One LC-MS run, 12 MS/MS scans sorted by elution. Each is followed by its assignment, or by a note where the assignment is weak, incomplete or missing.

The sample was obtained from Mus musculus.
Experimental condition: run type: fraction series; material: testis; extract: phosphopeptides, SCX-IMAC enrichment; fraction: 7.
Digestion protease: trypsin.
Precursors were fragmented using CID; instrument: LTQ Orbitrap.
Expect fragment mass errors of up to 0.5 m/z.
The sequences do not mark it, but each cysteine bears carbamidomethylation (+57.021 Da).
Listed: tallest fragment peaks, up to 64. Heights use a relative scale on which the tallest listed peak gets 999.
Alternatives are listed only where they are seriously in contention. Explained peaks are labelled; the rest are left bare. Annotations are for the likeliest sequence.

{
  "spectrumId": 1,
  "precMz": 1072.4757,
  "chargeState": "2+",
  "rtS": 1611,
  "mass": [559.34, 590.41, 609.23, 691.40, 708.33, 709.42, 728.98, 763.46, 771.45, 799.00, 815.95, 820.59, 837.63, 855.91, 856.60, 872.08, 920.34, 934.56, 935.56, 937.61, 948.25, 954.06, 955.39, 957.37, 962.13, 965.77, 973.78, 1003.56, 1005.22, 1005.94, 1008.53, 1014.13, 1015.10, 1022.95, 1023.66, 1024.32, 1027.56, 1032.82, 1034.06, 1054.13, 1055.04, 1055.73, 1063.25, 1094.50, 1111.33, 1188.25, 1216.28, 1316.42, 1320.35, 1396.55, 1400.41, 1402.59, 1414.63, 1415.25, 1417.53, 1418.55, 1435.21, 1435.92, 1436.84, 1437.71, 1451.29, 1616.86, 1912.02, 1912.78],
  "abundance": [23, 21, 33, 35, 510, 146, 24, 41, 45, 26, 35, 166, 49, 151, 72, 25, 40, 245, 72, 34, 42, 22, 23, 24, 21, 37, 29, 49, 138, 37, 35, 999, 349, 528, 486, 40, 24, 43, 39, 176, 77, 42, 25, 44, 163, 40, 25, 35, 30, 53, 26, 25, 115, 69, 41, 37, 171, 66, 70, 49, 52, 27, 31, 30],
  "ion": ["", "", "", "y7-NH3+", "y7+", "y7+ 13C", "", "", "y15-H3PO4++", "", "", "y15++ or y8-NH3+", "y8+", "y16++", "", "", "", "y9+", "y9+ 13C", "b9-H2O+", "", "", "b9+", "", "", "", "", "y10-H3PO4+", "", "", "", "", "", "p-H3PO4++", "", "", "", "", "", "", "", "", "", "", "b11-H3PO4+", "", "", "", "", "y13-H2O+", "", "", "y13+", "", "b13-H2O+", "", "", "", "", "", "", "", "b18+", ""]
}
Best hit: DSTEAPKPESS(ph)PEPPPGQGR as its M+1 isotope
Certainty: probable, 85%
Next best: DSTEAPKPES(ph)SPEPPPGQGR as its M+1 isotope, unlikely, 15%
These differ only in where the modification sits.
Modified residues: phosphorylation on S11
Molecular formula: C86H136N25O37P
Calculated monoisotopic mass: 2141.9267 Da
Residues whose order the peaks leave open: D1-E4, A5-K7, P8-E9, S10-S11, P14-Q18, G19-R20

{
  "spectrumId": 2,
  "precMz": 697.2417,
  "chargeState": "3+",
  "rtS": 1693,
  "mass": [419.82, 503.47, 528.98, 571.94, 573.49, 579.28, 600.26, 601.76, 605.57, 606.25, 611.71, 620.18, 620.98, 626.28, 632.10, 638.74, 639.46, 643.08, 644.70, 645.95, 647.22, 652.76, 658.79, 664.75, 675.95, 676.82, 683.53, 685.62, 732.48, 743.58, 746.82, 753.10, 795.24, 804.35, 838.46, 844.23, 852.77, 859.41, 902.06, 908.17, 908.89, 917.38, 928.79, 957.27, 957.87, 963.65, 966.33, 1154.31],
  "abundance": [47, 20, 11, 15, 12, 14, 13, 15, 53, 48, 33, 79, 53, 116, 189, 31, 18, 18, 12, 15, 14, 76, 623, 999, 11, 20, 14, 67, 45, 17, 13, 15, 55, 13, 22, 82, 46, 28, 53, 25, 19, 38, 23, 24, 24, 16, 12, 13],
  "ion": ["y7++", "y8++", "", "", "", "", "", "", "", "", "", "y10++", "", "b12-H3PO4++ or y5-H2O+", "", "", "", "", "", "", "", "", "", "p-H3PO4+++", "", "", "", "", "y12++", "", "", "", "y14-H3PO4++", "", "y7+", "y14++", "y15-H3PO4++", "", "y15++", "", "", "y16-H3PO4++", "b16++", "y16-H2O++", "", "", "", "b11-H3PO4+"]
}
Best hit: GTEDGS(ph)GS(ph)PHS(ph)PPHLCSK
Certainty: probable, 95%
Modified residues: phosphorylation on S6, phosphorylation on S8 and phosphorylation on S11
Molecular formula: C75H119N24O38P3S
Calculated monoisotopic mass: 2088.7051 Da
Protein: Serine/threonine-protein kinase WNK1 (Wnk1, P83741)
Residues whose order the peaks leave open: G1-E3, G5-S6, G7-S8, P9-H10, P12-C16, S17-K18

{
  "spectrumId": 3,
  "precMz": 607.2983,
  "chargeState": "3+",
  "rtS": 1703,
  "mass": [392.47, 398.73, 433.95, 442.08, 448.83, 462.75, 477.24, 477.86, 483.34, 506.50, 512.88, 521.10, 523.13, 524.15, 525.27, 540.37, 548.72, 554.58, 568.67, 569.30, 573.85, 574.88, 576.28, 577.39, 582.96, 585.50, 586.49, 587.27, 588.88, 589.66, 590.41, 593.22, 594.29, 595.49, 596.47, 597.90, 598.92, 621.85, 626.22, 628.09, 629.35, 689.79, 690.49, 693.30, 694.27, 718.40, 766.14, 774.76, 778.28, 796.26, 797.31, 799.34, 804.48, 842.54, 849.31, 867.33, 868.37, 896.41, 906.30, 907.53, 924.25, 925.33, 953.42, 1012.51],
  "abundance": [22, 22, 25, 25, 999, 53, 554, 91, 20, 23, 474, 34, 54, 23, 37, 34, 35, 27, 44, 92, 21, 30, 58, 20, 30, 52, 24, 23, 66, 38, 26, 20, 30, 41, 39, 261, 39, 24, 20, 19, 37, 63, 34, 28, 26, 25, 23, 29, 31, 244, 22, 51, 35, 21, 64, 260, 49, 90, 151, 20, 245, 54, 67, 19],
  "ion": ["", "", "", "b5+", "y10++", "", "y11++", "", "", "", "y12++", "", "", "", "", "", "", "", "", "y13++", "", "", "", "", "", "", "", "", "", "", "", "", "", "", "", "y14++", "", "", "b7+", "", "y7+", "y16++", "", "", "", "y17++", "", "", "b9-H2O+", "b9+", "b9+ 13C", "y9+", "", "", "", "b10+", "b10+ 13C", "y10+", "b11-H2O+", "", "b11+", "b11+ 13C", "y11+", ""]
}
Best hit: TGP(ox)P(ox)GPSGIAGPP(ox)GP(ox)P(ox)GAAGK
Certainty: likely, 65%

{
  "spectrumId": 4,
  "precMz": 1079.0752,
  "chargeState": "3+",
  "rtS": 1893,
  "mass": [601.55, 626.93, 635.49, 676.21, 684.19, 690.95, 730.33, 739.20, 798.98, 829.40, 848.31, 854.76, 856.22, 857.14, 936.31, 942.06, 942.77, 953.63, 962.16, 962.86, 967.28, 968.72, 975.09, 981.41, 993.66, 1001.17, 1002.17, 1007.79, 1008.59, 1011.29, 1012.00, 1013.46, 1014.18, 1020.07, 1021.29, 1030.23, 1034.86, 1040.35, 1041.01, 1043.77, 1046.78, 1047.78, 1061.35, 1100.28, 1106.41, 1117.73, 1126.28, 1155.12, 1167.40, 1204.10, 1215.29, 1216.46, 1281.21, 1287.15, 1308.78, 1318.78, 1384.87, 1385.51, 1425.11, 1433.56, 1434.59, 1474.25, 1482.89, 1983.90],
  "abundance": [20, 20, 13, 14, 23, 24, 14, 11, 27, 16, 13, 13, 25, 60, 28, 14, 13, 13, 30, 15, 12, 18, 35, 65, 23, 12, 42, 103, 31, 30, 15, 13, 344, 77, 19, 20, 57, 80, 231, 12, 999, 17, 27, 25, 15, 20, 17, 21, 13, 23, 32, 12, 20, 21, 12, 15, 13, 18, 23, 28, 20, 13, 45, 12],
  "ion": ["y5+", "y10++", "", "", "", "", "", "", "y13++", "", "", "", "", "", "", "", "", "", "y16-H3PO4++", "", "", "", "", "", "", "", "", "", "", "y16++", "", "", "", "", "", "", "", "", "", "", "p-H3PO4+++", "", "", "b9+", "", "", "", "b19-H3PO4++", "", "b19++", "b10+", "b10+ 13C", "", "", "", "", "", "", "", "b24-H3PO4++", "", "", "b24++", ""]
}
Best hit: TDDSQEKT(ph)DDS(ph)QETQDS(ph)QKVELSEPR
Certainty: likely, 65%
Next best: TDDSQEKT(ph)DDSQET(ph)QDS(ph)QKVELSEPR, unlikely, 10%
These differ only in where the modification sits.

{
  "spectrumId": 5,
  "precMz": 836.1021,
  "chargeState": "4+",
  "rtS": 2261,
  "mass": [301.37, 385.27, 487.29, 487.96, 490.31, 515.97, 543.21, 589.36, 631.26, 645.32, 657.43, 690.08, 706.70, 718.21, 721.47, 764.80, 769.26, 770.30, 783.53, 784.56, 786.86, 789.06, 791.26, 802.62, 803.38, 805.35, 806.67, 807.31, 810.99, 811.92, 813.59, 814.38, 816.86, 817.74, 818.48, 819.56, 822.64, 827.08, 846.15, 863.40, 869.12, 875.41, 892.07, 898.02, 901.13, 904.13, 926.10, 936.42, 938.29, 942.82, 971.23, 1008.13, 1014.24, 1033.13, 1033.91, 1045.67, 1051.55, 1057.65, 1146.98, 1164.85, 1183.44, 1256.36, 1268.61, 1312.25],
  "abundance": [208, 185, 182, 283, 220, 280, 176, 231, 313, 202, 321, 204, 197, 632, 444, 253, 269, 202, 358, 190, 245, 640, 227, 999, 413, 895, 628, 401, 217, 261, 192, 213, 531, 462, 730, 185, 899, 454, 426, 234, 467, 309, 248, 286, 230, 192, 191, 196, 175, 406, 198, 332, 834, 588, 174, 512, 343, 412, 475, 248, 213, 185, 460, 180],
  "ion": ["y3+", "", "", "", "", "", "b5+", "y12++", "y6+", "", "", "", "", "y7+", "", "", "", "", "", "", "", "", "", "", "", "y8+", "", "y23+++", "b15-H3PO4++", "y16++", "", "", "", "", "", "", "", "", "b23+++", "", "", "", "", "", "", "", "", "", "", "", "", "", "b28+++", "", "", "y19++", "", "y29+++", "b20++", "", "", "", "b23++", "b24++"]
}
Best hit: GLNEEVVT(ph)GSGKNS(ph)WKSETEGGESSDSQGPK as its M+1 isotope
Certainty: unlikely, 25%
Next best: GLNEEVVTGS(ph)GKNS(ph)WKSETEGGESSDSQGPK as its M+1 isotope, unlikely, 20%; GLNEEVVT(ph)GS(ph)GKNSWKSETEGGESSDSQGPK as its M+1 isotope, unlikely, 15%; GLNEEVVT(ph)GSGKNSWKS(ph)ETEGGESSDSQGPK as its M+1 isotope, unlikely, 10%
These differ only in where the modification sits.

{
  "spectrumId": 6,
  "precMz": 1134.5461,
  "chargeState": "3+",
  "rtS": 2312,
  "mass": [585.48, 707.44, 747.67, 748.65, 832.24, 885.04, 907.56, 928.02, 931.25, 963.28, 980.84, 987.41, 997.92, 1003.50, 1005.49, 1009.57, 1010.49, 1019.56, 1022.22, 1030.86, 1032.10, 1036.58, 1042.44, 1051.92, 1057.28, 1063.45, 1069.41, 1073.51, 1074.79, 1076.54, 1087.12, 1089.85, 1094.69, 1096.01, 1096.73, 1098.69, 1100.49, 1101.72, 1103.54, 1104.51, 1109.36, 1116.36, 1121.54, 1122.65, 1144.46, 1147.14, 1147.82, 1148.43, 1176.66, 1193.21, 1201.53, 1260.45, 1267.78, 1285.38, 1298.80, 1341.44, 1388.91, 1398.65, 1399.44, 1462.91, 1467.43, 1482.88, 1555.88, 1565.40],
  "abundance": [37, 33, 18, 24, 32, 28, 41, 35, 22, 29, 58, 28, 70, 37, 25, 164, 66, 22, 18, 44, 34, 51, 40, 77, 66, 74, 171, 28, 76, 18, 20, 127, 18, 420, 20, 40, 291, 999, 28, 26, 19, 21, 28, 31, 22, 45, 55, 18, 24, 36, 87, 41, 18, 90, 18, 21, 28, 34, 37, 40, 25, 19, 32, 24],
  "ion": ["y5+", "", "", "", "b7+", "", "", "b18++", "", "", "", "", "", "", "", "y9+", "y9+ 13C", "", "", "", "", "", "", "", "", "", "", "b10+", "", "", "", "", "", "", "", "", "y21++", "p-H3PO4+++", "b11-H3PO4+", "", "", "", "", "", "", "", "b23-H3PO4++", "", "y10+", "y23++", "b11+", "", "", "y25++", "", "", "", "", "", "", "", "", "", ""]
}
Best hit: VPS(ph)PKQDAIGKPPPSSTSAGNQS(ph)PPETPVLTR as its M+1 isotope
Certainty: possible, 60%
Next best: VPS(ph)PKQDAIGKPPPSSTS(ph)AGNQSPPETPVLTR as its M+1 isotope, unlikely, 10%; VPS(ph)PKQDAIGKPPPSS(ph)TSAGNQSPPETPVLTR as its M+1 isotope, unlikely, 5%; VPS(ph)PKQDAIGKPPPS(ph)STSAGNQSPPETPVLTR as its M+1 isotope, unlikely, 5%
These differ only in where the modification sits.

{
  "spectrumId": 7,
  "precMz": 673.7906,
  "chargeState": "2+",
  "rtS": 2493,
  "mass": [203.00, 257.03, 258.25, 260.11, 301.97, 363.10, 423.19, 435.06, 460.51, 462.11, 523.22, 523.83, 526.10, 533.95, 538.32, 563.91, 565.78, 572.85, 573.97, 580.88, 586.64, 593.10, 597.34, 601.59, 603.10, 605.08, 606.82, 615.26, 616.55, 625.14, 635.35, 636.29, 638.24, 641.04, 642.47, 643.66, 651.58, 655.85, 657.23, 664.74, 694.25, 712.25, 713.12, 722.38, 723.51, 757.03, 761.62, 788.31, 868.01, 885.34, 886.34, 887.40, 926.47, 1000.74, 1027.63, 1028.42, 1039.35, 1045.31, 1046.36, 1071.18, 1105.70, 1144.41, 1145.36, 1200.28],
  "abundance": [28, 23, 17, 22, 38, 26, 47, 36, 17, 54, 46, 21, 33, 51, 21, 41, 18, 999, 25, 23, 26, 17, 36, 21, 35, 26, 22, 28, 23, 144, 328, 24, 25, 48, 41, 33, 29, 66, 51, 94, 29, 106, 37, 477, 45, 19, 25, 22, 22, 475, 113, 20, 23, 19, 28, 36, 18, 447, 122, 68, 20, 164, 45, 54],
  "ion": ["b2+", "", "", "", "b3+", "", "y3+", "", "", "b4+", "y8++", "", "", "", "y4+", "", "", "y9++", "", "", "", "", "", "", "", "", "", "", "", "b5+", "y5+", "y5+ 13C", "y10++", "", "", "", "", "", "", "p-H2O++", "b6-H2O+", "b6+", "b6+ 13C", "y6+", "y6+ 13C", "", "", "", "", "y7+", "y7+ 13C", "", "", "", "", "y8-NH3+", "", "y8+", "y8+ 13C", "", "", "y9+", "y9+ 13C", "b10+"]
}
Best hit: AMVCYSPDFEK
Certainty: confident, 99%
Modified residues: only the fixed ones
Molecular formula: C59H87N13O19S2
Calculated monoisotopic mass: 1345.5683 Da
Protein: Glutathione S-transferase Mu 2 (Gstm2, P15626)
Residues whose order the peaks leave open: F9-E10

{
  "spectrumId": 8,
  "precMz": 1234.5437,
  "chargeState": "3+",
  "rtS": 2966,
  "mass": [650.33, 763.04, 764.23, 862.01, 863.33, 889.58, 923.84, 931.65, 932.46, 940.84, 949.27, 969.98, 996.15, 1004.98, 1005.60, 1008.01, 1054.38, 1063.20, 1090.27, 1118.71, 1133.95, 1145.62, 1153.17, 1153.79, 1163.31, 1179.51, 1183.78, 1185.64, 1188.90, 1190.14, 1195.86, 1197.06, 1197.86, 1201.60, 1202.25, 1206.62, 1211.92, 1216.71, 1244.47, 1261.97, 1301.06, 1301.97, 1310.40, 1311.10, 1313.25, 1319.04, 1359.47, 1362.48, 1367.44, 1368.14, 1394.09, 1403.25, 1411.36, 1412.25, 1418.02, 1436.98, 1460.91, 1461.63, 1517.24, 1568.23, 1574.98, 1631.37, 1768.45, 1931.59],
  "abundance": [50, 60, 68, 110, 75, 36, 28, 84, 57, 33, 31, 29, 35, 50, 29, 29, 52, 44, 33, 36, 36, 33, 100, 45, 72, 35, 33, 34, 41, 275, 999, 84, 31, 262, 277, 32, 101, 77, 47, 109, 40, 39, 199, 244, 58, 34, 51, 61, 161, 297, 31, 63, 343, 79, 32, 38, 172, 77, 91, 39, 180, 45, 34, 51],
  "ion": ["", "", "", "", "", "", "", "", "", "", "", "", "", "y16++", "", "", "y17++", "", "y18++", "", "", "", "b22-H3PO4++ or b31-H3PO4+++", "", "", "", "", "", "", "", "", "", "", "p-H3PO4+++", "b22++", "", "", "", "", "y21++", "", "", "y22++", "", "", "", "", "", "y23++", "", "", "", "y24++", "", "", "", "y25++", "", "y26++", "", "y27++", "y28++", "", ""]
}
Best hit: ENPVLDIVSNPEQSAVEQGDS(ph)NSS(ph)FNEHLKEK as its M+1 isotope
Certainty: unlikely, 20%
Next best: ENPVLDIVSNPEQSAVEQGDSNS(ph)S(ph)FNEHLKEK as its M+1 isotope, unlikely, 20%; ENPVLDIVSNPEQSAVEQGDS(ph)N(deam)SS(ph)FNEHLKEK, unlikely, 15%; ENPVLDIVSNPEQSAVEQGDS(ph)NS(ph)SFNEHLKEK as its M+1 isotope, unlikely, 15%

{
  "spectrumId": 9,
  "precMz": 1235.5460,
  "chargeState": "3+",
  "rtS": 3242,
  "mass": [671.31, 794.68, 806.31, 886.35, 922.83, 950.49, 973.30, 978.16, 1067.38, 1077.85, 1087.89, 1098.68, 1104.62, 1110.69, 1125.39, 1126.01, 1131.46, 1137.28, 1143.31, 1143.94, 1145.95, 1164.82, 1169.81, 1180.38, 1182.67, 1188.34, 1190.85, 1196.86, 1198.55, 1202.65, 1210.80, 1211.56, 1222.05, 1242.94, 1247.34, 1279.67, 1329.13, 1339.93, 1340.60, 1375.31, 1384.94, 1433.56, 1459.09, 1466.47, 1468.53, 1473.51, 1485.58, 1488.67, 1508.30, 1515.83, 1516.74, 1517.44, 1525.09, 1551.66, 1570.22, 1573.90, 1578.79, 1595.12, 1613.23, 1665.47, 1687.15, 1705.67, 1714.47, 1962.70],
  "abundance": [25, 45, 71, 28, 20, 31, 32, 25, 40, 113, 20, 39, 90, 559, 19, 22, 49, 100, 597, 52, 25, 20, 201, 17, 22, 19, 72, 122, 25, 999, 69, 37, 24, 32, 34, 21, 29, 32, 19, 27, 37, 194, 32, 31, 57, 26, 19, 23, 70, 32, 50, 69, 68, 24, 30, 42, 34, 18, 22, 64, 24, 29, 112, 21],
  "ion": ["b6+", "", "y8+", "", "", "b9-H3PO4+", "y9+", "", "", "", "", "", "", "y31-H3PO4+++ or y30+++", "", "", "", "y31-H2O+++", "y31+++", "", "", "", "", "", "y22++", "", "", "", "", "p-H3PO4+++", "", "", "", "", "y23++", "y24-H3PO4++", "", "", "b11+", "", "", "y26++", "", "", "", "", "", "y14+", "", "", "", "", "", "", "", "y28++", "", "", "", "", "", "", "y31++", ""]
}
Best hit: IYPLALS(ph)PIYEDDSSQEDVLSSEVS(ph)PGHHGSSK as its M+1 isotope
Certainty: likely, 70%
Next best: IYPLALS(ph)PIYEDDSSQEDVLSSEVSPGHHGS(ph)SK as its M+1 isotope, unlikely, 10%; IYPLALS(ph)PIYEDDSSQEDVLSSEVSPGHHGSS(ph)K as its M+1 isotope, unlikely, 10%
These differ only in where the modification sits.
Protein: Beta/gamma crystallin domain-containing protein 3 (Crybg3, Q80W49)

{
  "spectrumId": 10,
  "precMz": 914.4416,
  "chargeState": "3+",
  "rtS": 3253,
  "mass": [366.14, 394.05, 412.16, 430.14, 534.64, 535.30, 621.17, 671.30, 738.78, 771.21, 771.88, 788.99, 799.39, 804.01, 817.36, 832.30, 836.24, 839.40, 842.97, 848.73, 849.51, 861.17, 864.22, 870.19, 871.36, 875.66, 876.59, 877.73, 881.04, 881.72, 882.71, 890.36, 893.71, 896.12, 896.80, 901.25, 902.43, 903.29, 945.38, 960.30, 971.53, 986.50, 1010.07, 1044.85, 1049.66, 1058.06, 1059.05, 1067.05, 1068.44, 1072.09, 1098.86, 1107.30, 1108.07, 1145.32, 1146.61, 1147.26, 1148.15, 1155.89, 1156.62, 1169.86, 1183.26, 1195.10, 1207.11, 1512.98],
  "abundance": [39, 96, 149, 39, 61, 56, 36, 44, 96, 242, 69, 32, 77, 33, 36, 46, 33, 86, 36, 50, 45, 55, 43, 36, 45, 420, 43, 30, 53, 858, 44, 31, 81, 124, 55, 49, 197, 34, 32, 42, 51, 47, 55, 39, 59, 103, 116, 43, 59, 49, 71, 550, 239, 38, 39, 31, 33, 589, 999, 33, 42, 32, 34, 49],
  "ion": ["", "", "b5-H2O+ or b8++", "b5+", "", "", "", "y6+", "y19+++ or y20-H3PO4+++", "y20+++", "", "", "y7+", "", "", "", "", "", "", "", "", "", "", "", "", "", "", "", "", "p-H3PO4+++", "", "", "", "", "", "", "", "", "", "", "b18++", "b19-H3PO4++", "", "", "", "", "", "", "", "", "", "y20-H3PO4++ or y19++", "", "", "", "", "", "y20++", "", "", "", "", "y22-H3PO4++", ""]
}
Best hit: AGTTVPES(ph)IHS(ph)FIGDGLVKPEALNK as its M+1 isotope
Certainty: probable, 85%
Modified residues: phosphorylation on S8 and phosphorylation on S11
Molecular formula: C115H188N30O43P2
Calculated monoisotopic mass: 2739.2922 Da
Protein: Serine/threonine-protein kinase mTOR (Mtor, Q9JLN9)
Residues whose order the peaks leave open: A1-V5, P6-V18, P20-K25

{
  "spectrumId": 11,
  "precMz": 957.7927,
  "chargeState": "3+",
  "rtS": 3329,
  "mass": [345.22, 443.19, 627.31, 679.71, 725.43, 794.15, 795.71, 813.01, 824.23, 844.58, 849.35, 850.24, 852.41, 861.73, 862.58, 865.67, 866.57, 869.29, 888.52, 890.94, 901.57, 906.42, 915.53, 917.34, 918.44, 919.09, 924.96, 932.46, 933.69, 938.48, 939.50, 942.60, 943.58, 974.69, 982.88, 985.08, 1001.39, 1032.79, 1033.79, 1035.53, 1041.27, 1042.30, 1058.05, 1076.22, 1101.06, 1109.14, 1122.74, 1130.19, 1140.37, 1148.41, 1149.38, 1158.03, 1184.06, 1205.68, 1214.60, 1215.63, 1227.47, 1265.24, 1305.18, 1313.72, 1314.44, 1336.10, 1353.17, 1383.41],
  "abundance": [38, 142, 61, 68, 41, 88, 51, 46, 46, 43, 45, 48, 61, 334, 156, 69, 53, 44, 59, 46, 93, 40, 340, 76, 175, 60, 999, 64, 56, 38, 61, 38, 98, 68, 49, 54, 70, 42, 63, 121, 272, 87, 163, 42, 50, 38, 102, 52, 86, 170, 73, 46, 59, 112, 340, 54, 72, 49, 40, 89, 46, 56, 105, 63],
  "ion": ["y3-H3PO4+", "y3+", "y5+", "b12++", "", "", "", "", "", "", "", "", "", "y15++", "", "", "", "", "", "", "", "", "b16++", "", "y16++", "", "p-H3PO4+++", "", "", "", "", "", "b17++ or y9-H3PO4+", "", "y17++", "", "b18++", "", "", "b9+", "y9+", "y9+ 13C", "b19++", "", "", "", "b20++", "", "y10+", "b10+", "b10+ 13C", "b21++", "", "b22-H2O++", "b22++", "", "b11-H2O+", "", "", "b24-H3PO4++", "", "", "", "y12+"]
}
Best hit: LSADYEKVELPLEDQVGDLEALS(ph)EK as its M+1 isotope
Certainty: confident, 99%
Modified residues: phosphorylation on S23
Molecular formula: C122H197N28O49P
Calculated monoisotopic mass: 2869.3522 Da
Protein: A-kinase anchor protein 12 (Akap12, Q9WTQ5)
Residues whose order the peaks leave open: L1-V8, P11-L12, D14-Q15, G17-D18, S23-K25

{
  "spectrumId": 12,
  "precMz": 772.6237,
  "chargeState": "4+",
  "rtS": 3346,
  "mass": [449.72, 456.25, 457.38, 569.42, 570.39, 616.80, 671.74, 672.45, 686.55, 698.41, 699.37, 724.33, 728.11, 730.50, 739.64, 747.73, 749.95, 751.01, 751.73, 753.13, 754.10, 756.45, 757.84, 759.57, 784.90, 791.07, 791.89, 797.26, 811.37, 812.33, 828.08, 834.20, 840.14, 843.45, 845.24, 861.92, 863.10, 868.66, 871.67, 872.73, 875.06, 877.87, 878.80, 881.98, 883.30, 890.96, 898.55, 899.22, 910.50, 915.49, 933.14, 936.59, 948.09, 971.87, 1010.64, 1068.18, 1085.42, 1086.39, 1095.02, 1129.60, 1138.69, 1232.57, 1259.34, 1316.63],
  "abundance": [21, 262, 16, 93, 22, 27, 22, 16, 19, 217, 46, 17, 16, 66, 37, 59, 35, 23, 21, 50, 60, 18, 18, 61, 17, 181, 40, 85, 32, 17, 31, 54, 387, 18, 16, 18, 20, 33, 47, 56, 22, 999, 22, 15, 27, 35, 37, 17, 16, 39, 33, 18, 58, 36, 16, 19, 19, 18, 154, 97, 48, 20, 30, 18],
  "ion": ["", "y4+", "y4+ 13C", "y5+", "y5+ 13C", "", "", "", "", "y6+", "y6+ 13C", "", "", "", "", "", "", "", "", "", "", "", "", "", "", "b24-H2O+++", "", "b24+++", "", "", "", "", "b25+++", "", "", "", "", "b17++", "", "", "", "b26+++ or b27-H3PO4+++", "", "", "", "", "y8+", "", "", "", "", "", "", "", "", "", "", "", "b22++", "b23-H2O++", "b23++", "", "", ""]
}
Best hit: S(ph)SGGGAATTPRHS(ph)PTLPEPGGLSLELPLAR as its M+1 isotope
Certainty: unlikely, 35%
Next best: SS(ph)GGGAATTPRHS(ph)PTLPEPGGLSLELPLAR as its M+1 isotope, unlikely, 15%; S(ph)SGGGAATTPRHSPT(ph)LPEPGGLSLELPLAR as its M+1 isotope, unlikely, 10%
These differ only in where the modification sits.